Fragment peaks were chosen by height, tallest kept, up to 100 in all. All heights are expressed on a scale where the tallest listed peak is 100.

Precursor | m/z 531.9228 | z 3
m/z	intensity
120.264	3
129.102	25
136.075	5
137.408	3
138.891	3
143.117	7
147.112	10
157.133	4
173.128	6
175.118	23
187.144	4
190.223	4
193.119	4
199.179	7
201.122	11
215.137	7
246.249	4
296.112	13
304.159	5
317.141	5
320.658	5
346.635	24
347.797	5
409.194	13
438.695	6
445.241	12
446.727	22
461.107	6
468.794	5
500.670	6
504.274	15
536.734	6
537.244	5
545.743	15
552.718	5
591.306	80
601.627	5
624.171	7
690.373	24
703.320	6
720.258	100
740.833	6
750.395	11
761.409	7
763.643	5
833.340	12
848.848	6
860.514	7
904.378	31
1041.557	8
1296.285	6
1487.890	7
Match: LNNPNEIAVSSIER with a calcium ion in place of two protons (+37.947 Da); the site is not settled
How sure: 0.90
Runners-up: -
Neutral mass: 1592.747 Da
Fragment annotation:
m/z 173.13: int. SI-CO
m/z 175.12: y1
m/z 201.12: int. SI
m/z 304.16: y2
m/z 504.27: y4
m/z 591.31: y5
m/z 690.37: y6
m/z 720.26: b6
m/z 740.83: y13++
m/z 761.41: y7
m/z 833.34: b7
m/z 904.38: b8

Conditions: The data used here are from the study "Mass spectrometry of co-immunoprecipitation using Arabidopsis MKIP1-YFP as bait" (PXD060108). The sample under study is from Arabidopsis thaliana. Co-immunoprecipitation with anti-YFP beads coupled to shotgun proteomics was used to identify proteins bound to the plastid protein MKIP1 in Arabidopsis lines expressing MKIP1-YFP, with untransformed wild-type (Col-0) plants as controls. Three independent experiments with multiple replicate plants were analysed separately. The sample: strain: Col-0; extract: anti-YFP co-immunoprecipitate. The proteins underwent trypsin digestion. Acquired on Q Exactive. These are deconvoluted peaks, so an ion of higher charge, the precursor included, can appear at its 1+ m/z.